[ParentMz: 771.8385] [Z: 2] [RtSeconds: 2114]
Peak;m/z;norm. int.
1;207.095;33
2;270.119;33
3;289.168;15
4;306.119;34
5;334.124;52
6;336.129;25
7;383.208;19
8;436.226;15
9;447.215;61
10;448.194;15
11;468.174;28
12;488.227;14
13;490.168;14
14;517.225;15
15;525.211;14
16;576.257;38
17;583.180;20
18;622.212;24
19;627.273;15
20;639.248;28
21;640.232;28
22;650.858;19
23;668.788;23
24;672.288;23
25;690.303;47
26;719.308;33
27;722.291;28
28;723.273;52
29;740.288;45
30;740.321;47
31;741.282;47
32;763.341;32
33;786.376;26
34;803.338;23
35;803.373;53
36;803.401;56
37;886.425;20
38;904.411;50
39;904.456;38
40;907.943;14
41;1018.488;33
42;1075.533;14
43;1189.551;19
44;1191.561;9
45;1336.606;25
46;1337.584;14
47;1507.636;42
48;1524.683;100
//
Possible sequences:
1. M[+15.9949]WIENITNGNM[+15.9949]TS (prob. 98%)
Molecular formula: C63H99N17O24S2
Theoretical neutral mass: 1541.6490 Da
Error: +8.7 ppm
Matched intensity: 47%
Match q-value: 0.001
Measured neutral mass: 1541.662 Da
Order not fixed by the main ion series: M1-W2, T12-S13
Assigned peaks: y2 at 207.095; y4 at 468.174; y5 at 525.211; y6 at 639.248; y7 at 740.288; b2 at 334.124; b3 at 447.215; b4 at 576.257; b5 at 690.303; b6 at 803.373; b7 at 904.411; b8 at 1018.488; b10 at 1189.551; y3-H2O at 336.129; y6-NH3 at 622.212; y7-H2O at 722.291; y7-NH3 at 723.273; y11-H2O at 1191.561; b3-CH4SO at 383.208; b5-H2O at 672.288; b7-H2O at 886.425

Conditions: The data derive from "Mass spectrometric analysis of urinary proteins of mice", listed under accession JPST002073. Species sampled: Mus musculus. The study identifies urinary proteins that rise when proximal tubular endocytic uptake via megalin is lost. Urine from conditional megalin knockout mice was compared with control mice, and urine from cilastatin-treated C57BL/6J mice with vehicle-treated mice, with four mice per group and two injections per sample. Experimental condition: material: urine. The peptides result from digestion with trypsin. Recorded on TripleTOF 5600.